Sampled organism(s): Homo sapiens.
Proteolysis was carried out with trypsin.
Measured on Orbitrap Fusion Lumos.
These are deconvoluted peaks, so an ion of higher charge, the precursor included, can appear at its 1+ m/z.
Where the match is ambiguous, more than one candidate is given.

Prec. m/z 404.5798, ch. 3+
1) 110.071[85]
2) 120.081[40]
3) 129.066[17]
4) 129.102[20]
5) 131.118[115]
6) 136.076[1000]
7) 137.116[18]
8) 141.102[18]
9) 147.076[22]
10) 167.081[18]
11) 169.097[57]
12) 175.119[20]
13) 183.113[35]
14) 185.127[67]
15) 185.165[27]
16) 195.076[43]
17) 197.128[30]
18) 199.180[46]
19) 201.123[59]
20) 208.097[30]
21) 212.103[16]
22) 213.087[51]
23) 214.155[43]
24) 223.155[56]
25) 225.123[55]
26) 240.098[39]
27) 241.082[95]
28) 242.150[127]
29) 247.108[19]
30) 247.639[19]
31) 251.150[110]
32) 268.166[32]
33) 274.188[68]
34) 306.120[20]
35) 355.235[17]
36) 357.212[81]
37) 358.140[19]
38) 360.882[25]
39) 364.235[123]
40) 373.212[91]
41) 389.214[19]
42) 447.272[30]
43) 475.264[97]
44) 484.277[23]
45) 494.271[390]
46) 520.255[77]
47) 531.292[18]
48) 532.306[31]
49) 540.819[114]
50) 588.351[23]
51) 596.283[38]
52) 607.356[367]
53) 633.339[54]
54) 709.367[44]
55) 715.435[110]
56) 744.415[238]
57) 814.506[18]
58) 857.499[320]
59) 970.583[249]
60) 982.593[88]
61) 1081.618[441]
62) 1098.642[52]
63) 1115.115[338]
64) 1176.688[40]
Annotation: 110.07 [imm H]; 185.13 [y1+]; 214.16 [a2+]; 223.16 [internal-LH-CO]; 225.12 [b2-NH3+]; 242.15 [b2+]; 247.64 [y4++]; 251.15 [internal-LH]; 355.24 [b3+]; 357.21 [y3+]; 364.24 [internal-ILH]; 494.27 [y4+]; 540.82 [y9-H2O++]; 588.35 [b5-NH3+]; 607.36 [y5+]; 744.42 [y6+]; 857.50 [y7+]; 970.58 [y8+]; 1081.62 [y9-NH3+]; 1098.64 [y9+]
Putative peptide: LQILHIHTAR[Label:13C(6)15N(4)], 99%
Calculated mass: 1210.7174 Da
Precursor error: +0.1 ppm
Cleavages seen: 8 of 9
From protein: Vesicle-fusing ATPase (NSF, P46459)
Species: Homo sapiens
Measured neutral mass: 1210.718 Da
Order not fixed by the main ion series: T8-A9